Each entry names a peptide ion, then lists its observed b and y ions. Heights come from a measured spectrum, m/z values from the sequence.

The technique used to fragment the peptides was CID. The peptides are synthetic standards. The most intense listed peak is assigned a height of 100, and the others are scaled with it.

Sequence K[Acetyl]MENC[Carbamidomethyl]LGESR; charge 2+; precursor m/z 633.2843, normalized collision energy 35
BEGIN PEAKS
picco 262.151: 28 [y2]
picco 302.153: 27 [b2]
picco 353.138: 1 [b5^2]
picco 391.194: 12 [y3]
picco 431.196: 21 [b3]
picco 448.215: 63 [y4]
picco 545.239: 10 [b4]
picco 546.228: 2 [b9^2]
picco 561.299: 24 [y5]
picco 705.269: 10 [b5]
picco 721.330: 24 [y6]
picco 818.354: 16 [b6]
picco 835.373: 42 [y7]
picco 875.375: 4 [b7]
picco 964.415: 100 [y8]
picco 1004.418: 13 [b8]
picco 1091.450: 3 [b9]
picco 1095.456: 12 [y9]
END PEAKS

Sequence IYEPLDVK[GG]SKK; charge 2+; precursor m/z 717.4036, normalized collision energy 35
BEGIN PEAKS
picco 275.208: 1 [y2]
picco 277.155: 18 [b2]
picco 362.240: 3 [y3]
picco 406.197: 10 [b3]
picco 466.282: 3 [y7^2]
picco 503.250: 2 [b4]
picco 514.809: 78 [y8^2]
picco 579.330: 31 [y9^2]
picco 580.303: 2 [b9^2]
picco 604.378: 12 [y4]
picco 616.334: 3 [b5]
picco 644.351: 5 [b10^2]
picco 660.862: 36 [y10^2]
picco 703.446: 25 [y5]
picco 731.361: 4 [b6]
picco 818.473: 12 [y6]
picco 830.429: 2 [b7]
picco 931.557: 5 [y7]
picco 1028.610: 100 [y8]
picco 1072.567: 3 [b8]
picco 1157.652: 18 [y9]
picco 1159.599: 2 [b9]
picco 1287.694: 4 [b10]
picco 1320.716: 1 [y10]
END PEAKS

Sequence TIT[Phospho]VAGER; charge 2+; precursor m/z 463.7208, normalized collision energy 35
BEGIN PEAKS
picco 175.119: 9 [y1]
picco 215.139: 31 [b2]
picco 304.162: 2 [y2]
picco 356.655: 10 [y6^2]
picco 361.183: 57 [y3]
picco 396.153: 13 [b3]
picco 413.197: 9 [y7^2]
picco 432.220: 79 [y4]
picco 495.221: 8 [b4]
picco 531.289: 16 [y5]
picco 566.259: 9 [b5]
picco 623.280: 2 [b6]
picco 712.303: 100 [y6]
picco 752.323: 4 [b7]
END PEAKS

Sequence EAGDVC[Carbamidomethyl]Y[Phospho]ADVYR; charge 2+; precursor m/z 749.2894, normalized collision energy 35
BEGIN PEAKS
picco 258.108: 1 [b3]
picco 338.182: 44 [y2]
picco 373.135: 6 [b4]
picco 433.676: 1 [y6^2]
picco 437.251: 16 [y3]
picco 472.204: 13 [b5]
picco 513.691: 8 [y7^2]
picco 552.278: 24 [y4]
picco 563.225: 28 [y8^2]
picco 620.739: 10 [y9^2]
picco 623.315: 42 [y5]
picco 632.234: 10 [b6]
picco 649.250: 26 [y10^2]
picco 684.768: 9 [y11^2]
picco 866.344: 61 [y6]
picco 875.264: 8 [b7]
picco 946.301: 5 [b8]
picco 1026.375: 100 [y7]
picco 1061.328: 7 [b9]
picco 1125.443: 20 [y8]
picco 1160.397: 7 [b10]
picco 1240.470: 2 [y9]
picco 1297.492: 4 [y10]
picco 1323.460: 6 [b11]
END PEAKS

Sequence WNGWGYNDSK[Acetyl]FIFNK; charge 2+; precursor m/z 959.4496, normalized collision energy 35
BEGIN PEAKS
picco 301.130: 1 [b2]
picco 358.151: 7 [b3]
picco 408.224: 52 [y3]
picco 463.261: 3 [y7^2]
picco 521.308: 27 [y4]
picco 544.230: 10 [b4]
picco 601.252: 5 [b5]
picco 625.765: 1 [b10^2]
picco 668.377: 46 [y5]
picco 687.838: 3 [y11^2]
picco 699.299: 6 [b11^2]
picco 755.841: 10 [b12^2]
picco 764.315: 4 [b6]
picco 780.878: 10 [y12^2]
picco 809.388: 44 [y13^2]
picco 829.375: 3 [b13^2]
picco 838.482: 16 [y6]
picco 866.410: 13 [y14^2]
picco 878.358: 10 [b7]
picco 886.397: 13 [b14^2]
picco 925.514: 31 [y7]
picco 993.385: 8 [b8]
picco 1040.541: 26 [y8]
picco 1080.417: 2 [b9]
picco 1154.584: 64 [y9]
picco 1250.522: 8 [b10]
picco 1317.647: 30 [y10]
picco 1374.669: 100 [y11]
picco 1397.591: 9 [b11]
picco 1510.675: 21 [b12]
picco 1560.748: 6 [y12]
picco 1617.770: 28 [y13]
picco 1771.786: 2 [b14]
END PEAKS

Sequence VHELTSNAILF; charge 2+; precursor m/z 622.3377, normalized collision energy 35
BEGIN PEAKS
picco 237.135: 1 [b2]
picco 279.170: 28 [y2]
picco 366.177: 1 [b3]
picco 392.254: 2 [y3]
picco 426.714: 6 [b8^2]
picco 463.292: 1 [y4]
picco 479.261: 2 [b4]
picco 483.256: 32 [b9^2]
picco 539.798: 100 [b10^2]
picco 577.334: 1 [y5]
picco 580.309: 3 [b5]
picco 664.366: 1 [y6]
picco 781.384: 2 [b7]
picco 852.421: 15 [b8]
picco 965.505: 71 [b9]
picco 1078.589: 10 [b10]
END PEAKS

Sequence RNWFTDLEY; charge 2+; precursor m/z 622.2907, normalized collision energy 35
BEGIN PEAKS
picco 182.081: 10 [y1]
picco 271.151: 11 [b2]
picco 311.124: 10 [y2]
picco 410.690: 2 [b6^2]
picco 424.208: 4 [y3]
picco 457.231: 6 [b3]
picco 467.233: 16 [b7^2]
picco 531.754: 93 [b8^2]
picco 539.235: 7 [y4]
picco 604.299: 23 [b4]
picco 640.282: 7 [y5]
picco 705.347: 15 [b5]
picco 787.351: 4 [y6]
picco 820.374: 16 [b6]
picco 933.458: 51 [b7]
picco 973.430: 3 [y7]
picco 1062.500: 100 [b8]
END PEAKS

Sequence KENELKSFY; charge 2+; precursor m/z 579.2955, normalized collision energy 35
BEGIN PEAKS
picco 182.081: 10 [y1]
picco 258.145: 6 [b2]
picco 329.150: 36 [y2]
picco 371.708: 4 [b6^2]
picco 372.188: 4 [b3]
picco 415.224: 5 [b7^2]
picco 416.182: 10 [y3]
picco 450.727: 1 [y7^2]
picco 488.759: 54 [b8^2]
picco 501.230: 15 [b4]
picco 544.277: 34 [y4]
picco 614.314: 54 [b5]
picco 657.361: 35 [y5]
picco 742.409: 100 [b6]
picco 786.403: 8 [y6]
picco 829.441: 21 [b7]
picco 900.446: 35 [y7]
picco 976.510: 12 [b8]
picco 1029.489: 45 [y8]
END PEAKS